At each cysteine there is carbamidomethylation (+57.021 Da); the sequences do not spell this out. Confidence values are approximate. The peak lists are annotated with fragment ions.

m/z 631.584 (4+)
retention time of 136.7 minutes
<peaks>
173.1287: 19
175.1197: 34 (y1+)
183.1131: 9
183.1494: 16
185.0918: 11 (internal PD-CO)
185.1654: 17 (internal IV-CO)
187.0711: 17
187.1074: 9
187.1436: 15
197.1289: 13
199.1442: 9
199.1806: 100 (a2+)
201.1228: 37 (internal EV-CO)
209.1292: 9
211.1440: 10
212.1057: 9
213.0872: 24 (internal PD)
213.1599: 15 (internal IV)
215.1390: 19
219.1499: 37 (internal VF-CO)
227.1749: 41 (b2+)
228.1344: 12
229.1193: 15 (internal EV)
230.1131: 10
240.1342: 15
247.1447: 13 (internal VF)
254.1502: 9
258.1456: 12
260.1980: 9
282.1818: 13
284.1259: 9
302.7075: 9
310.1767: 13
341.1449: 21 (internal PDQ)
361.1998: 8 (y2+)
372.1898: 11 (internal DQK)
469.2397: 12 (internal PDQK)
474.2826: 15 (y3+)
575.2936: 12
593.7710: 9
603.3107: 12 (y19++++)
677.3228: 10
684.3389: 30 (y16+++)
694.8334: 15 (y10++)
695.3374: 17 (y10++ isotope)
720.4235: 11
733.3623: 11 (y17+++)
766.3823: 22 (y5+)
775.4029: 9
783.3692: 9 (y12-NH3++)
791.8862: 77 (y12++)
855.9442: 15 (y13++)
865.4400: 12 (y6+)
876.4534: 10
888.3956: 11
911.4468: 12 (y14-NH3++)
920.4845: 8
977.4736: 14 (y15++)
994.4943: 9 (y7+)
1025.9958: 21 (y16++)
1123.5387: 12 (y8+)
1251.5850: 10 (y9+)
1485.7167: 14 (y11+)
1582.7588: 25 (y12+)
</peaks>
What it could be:
1) LIVFPDQKPPHQEEVYELWR, probability 99%
PTMs: none
Theoretical neutral mass: 2522.2958 Da
Bond coverage: 17 of 19
Protein: DNA primase large subunit (pri-2, O02334)
Organism: Caenorhabditis elegans
Measured neutral mass: 2522.307 Da

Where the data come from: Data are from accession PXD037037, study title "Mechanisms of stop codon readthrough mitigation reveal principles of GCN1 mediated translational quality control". Species in the dataset: Caenorhabditis elegans and Homo sapiens. The proteins underwent trypsin digestion. Run on Q Exactive HF, fragmented with HCD.